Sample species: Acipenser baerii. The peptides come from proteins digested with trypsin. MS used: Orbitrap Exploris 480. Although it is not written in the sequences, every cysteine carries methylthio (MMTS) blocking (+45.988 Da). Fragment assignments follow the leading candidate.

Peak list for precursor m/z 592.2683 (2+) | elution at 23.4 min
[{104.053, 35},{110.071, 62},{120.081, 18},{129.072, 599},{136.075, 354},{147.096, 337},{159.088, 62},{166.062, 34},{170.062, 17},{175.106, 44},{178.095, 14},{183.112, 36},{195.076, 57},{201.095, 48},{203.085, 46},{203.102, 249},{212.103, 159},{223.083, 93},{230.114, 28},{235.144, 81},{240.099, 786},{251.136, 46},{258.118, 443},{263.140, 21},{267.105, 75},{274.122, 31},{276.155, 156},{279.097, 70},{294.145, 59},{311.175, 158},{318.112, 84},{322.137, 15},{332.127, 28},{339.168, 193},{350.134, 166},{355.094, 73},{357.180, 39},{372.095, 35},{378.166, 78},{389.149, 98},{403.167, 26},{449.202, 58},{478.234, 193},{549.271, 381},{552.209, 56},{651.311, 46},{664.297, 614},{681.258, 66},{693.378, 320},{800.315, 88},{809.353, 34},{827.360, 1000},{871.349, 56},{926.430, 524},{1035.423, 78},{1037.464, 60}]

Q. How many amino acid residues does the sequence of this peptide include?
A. 10 residues.

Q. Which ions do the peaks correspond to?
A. 827.360 (y7), 240.099 (b2-H2O), 664.297 (y6), 926.430 (y8), 549.271 (y5), 136.075 (imm. Y), 339.168 (b3-H2O), 478.234 (y4), 350.134 (YDA internal), 276.155 (y2), 389.149 (DAMA internal), 318.112 (DAM internal), 235.144 (VY-CO internal), 378.166 (VYD internal), 279.097 (YD internal), 1037.464 (y9-NH3), 449.202 (VYDA internal), 203.085 (AM internal), 357.180 (b3), 104.053 (imm. M), 809.353 (y7-H2O), 274.122 (AMA internal), 332.127 (MAE internal), 230.114 (a2), 403.167 (AMAE internal), 263.140 (VY internal)

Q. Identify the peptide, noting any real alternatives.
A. {"EQVYDAMAEK": "99%"}